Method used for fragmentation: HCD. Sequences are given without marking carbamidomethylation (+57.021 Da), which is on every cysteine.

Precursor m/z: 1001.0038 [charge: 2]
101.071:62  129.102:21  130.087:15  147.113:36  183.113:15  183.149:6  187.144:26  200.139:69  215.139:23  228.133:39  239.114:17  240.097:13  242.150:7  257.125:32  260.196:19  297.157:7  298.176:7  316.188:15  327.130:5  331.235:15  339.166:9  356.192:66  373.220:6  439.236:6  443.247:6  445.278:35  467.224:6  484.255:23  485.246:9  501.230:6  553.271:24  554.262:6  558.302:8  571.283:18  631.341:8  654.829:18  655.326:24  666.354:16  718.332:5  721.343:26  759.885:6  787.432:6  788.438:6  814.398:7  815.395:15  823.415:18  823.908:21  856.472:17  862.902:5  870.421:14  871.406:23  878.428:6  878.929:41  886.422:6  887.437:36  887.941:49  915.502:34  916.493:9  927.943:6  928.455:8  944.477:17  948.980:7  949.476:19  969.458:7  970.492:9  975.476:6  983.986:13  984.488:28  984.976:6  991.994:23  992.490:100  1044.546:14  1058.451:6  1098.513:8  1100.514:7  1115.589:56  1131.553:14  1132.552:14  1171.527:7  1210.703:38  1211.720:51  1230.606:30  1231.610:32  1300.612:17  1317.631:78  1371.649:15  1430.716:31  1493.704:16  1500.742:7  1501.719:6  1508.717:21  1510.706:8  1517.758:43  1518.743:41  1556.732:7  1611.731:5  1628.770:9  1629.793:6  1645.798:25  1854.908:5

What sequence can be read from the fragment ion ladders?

The neutral mass is 1999.993 Da for the 2+ precursor at m/z 1001.0038.

y ions, from the C-terminus, starting at water plus a proton (19.018):
y1 147.113: +128.095 = K
y2 260.196: +113.083 = L/I
y3 331.235: +71.039 = A
y4 445.278: +114.043 = N
y(n) 631.341: +186.063 = a gap (could be W, or A + D, or E + G, in either order)
y(n) 787.432: +156.091 = R
y(n) 915.502: +128.070 = Q
y(n) 1044.546: +129.044 = E
y(n) 1115.589: +71.043 = A
y(n) 1230.606: +115.017 = D
y(n) 1317.631: +87.025 = S
y(n) 1430.716: +113.085 = L/I
y(n) 1517.758: +87.042 = S
y(n) 1645.798: +128.040 = Q
Whole peptide (MH+) minus the last y ion: 355.20 = residues left unassigned

Beginning at a proton (1.007), read the b ions from the N-terminus:
b2 228.133: +227.126 = a gap (could be A + R, or L/I + N, or Q + V, in either order)
b3 356.192: +128.059 = Q
b4 484.255: +128.063 = Q
b5 571.283: +87.028 = S
b(n) 886.422: +315.139 = a gap (could be E + W, in either order)
b(n) 1556.732: +670.310 = residues left unassigned
b(n) 1854.908: +298.176 = residues left unassigned
Spacing between the final b ion and MH+ minus water: 128.08 = K

So far the sequence reads {227.126}QQSLSDAEQR{186.063}NALK, with masses in place of the unread parts. Read L as L or I.

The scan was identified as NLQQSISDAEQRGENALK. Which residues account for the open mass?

- NL: calculated 227.127, observed 227.126
- GE: calculated 186.064, observed 186.063
Peptide mass: 1999.992 Da (calculated).

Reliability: very strong
Peak identities:
- y1, 147.113
- y2, 260.196
- y3, 331.235
- y4, 445.278
- y6, 631.341
- y7, 787.432
- y8, 915.502
- y9, 1044.546
- y10, 1115.589
- y10 2+, 558.302
- y11, 1230.606
- y12, 1317.631
- y13, 1430.716
- y14, 1517.758
- y15, 1645.798
- y15 2+, 823.415
- y16 2+, 887.437
- b2, 228.133
- b3, 356.192
- b4, 484.255
- b5, 571.283
- b8, 886.422
- b14, 1556.732
- b16 2+, 871.406
- b17, 1854.908
- b17 2+, 927.943
- y1-H2O, 129.102
- y1-NH3, 130.087
- y12-NH3, 1300.612
- y14-NH3, 1500.742
- y15-NH3, 1628.770
- y15-H2O 2+, 814.398
- y16-H2O 2+, 878.428
- y16-NH3 2+, 878.929
- b3-NH3, 339.166
- b4-NH3, 467.224
- b5-H2O, 553.271
- b5-NH3, 554.262
- b6-H2O, 666.354
- b16-NH3 2+, 862.902
- a2, 200.139
- precursor-H2O 2+, 991.994
- precursor-NH3 2+, 992.490
- internal LQ, 242.150
- internal QQ, 257.125
- internal AEQR, 485.246
- Imm-Q, 101.071
- y7 M+1, 788.438
- y16 2+ M+1, 887.941
- y11 M+1, 1231.610